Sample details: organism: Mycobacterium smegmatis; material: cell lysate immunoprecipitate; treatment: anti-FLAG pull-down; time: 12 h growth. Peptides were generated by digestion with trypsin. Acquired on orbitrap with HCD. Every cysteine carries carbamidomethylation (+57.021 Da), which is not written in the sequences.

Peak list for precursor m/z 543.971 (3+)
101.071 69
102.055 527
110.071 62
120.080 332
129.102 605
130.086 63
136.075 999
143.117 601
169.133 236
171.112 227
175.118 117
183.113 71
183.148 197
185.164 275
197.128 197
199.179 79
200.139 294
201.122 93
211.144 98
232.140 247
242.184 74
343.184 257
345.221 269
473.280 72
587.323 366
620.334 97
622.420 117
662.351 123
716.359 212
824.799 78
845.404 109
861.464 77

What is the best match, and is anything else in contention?
GLLKPIYEENQLGR (99%)

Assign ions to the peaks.
immonium Q (101.071), immonium E (102.055), immonium Y (136.075), a2+ (143.117), b2+ (171.112), y1+ (175.118), internal PI-CO (183.148), internal PI (211.144), y2+ (232.140), internal LK (242.184), y3+ (345.221), y4+ (473.280), y5+ (587.323), b6+ (622.420), y6+ (716.359), y7+ (845.404)

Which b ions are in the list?
b2 and b6.